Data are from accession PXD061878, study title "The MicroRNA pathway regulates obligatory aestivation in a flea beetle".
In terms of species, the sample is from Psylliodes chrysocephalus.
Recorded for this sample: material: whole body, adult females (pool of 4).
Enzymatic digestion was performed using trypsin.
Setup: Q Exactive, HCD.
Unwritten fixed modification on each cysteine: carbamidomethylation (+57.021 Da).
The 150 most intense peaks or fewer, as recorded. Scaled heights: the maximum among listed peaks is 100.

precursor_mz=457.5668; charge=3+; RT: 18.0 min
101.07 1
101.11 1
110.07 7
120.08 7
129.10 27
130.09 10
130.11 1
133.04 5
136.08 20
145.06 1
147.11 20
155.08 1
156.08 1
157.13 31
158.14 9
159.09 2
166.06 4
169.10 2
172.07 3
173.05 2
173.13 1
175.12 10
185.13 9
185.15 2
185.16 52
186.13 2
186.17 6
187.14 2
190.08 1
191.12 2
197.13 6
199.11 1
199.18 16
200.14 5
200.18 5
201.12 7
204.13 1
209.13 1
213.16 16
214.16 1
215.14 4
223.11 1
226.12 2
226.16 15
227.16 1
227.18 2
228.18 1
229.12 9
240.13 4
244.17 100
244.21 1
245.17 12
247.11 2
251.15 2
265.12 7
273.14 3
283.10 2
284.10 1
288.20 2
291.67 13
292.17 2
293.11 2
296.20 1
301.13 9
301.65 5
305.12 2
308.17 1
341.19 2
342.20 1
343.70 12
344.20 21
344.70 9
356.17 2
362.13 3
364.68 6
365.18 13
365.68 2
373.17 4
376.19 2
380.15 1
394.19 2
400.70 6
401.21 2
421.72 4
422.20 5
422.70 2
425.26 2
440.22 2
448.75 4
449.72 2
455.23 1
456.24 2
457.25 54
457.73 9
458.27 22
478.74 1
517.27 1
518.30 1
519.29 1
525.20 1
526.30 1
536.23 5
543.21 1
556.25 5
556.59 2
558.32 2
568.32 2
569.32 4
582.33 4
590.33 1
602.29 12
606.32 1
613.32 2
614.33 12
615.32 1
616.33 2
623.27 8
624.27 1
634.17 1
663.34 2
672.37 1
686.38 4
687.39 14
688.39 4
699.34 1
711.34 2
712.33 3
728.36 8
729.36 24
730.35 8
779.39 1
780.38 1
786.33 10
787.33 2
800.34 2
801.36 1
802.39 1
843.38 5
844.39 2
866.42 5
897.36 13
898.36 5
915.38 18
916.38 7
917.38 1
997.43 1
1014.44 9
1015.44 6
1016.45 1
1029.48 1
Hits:
#1 IVEYSYEKDPK | 0.98
Elemental formula: C63H95N13O21
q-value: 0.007
Protein's organism: Psylliodes chrysocephalus
Ions assigned:
101.11  Imm-K
129.10  y1-H2O+
130.09  y1-NH3+
130.11  y1-H2O+ isotope
136.08  Imm-Y
147.11  y1+
185.16  a2+
186.17  a2+ isotope
213.16  b2+
214.16  b2+ isotope
226.16  y2-H2O+
227.16  y2-H2O+ isotope
244.17  y2+
245.17  y2+ isotope
362.13  internal EYS-H2O
373.17  internal EKD
380.15  internal EYS
536.23  internal YEKD
543.21  internal EYSY
616.33  y5+
779.39  y6+
866.42  y7+